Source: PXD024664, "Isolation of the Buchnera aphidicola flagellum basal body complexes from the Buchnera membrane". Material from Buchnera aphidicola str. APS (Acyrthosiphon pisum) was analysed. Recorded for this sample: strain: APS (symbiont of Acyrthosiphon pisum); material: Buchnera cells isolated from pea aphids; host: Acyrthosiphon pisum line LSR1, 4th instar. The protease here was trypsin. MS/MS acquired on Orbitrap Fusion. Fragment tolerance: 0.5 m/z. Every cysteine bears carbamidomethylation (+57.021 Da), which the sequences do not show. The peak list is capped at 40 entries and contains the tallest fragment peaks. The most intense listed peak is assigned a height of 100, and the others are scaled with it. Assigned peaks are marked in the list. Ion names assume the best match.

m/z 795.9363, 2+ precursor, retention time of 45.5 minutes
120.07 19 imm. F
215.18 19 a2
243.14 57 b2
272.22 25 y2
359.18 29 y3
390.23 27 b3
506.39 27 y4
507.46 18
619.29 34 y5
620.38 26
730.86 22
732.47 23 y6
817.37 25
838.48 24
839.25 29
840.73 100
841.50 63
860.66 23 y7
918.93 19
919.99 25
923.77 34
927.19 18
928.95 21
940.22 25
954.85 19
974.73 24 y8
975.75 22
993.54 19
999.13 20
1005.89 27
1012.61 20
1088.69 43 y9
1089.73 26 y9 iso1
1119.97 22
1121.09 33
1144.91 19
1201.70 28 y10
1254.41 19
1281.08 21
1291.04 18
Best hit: IEFLNNQIIFSPR
ID confidence: very strong, 99%
Alternatives: none
Modifications: none; Molecular formula: C74H115N19O20; Monoisotopic mass: 1589.8566 Da; Precursor mass error: +0.9 ppm; Matched intensity: 36%; Protein: Large ribosomal subunit protein uL6 (rplF, P57576); Observed mass: 1589.858 Da; Stretches of unproven order: I1-E2, P12-R13